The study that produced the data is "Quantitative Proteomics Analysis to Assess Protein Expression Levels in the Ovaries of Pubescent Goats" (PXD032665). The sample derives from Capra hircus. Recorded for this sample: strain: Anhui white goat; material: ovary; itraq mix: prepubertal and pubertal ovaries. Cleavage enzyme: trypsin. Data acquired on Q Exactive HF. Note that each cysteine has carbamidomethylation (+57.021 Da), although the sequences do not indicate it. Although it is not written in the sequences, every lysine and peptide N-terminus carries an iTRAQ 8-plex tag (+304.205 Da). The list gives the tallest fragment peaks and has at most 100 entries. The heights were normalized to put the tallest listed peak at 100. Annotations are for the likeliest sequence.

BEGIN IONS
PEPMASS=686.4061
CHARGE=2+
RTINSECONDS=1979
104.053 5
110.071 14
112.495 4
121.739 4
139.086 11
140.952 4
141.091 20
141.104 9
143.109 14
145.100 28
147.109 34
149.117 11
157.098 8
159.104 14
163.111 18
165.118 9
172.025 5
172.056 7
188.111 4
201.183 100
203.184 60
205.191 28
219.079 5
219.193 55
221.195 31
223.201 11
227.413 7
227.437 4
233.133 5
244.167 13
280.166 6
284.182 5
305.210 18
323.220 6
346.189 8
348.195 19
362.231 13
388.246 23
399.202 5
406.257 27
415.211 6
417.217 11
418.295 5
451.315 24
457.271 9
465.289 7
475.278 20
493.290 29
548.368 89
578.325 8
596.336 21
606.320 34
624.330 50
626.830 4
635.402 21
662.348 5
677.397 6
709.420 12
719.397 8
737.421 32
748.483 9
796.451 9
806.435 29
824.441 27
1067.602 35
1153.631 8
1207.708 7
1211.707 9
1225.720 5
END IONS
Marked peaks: y1 +K = 451.315; y2 +P = 548.368; y3 +S = 635.402; y4 +L = 748.483; b1 +T = 406.257; b2 +S = 493.290; b3 +M = 624.330; b4 +L = 737.421; b5 +S = 824.441; b2-18 = 475.278; b3-18 = 606.320; b4-18 = 719.397; b5-18 = 806.435; a2 = 465.289; a3 = 596.336; a4 = 709.420; a5 = 796.451; prec-18^2 = 677.397; immonium M = 104.053; cleaved tag = 305.210
Candidate: TSMLSPK
Estimated probability: 99%
Lower-ranked matches: none found
PTMs: only the fixed ones
Elemental formula: C46[13C]14H106N14[15N]2O17S
Theoretical neutral mass: 1370.8053 Da
Precursor error: -5.6 ppm
Share of listed intensity explained: 39%
Cleavages seen: 6 of 6
Stretches of unproven order: none